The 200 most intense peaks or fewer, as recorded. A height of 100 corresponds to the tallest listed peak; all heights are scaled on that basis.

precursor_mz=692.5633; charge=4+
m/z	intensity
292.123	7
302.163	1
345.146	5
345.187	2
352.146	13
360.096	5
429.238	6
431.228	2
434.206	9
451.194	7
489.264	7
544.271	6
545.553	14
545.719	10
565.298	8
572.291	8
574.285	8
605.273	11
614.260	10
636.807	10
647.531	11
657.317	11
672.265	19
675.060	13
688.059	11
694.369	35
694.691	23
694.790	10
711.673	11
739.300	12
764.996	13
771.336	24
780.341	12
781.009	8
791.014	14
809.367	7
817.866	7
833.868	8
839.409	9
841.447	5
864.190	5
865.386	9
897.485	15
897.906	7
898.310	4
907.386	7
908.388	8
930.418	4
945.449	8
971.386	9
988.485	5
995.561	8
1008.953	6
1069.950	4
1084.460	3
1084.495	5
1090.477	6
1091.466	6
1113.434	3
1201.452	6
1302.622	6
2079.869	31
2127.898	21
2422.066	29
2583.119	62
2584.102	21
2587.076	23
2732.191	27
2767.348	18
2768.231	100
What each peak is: y4 = 429.238, y5 +D = 544.271, y9 = 930.418, y10++ +C[Carbamidomethyl] = 545.719, y11++ +H = 614.260, y22 = 2583.119, b14++ = 839.409, b20+++ = 780.341, y15-H2O++ = 833.868, y16-H2O++ = 897.906, precursor-H2O++++ = 688.059, y22 M+1 = 2584.102
Hits:
* AIC[Carbamidomethyl]LC[Carbamidomethyl]HTVQVKDDHC[Carbamidomethyl]GDDVDGPQK [90%]
Theoretical neutral mass: 2766.2160 Da
Error: +2.9 ppm
Observed mass: 2766.224 Da
Residues the ladder does not order: A1-I2, C3-D13, G16-V19, G21-K24

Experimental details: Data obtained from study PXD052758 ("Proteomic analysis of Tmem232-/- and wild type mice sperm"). Species sampled: Mus musculus. Sample conditions: material: sperm from caudal epididymis; time: 8 weeks old; multiplexed genotypes: Tmem232 knockout and wild type. Peptides were produced with trypsin as the protease. Note that the instrument was timsTOF Pro. Processing: isotope clusters collapsed and converted to charge 1; other peaks left as measured.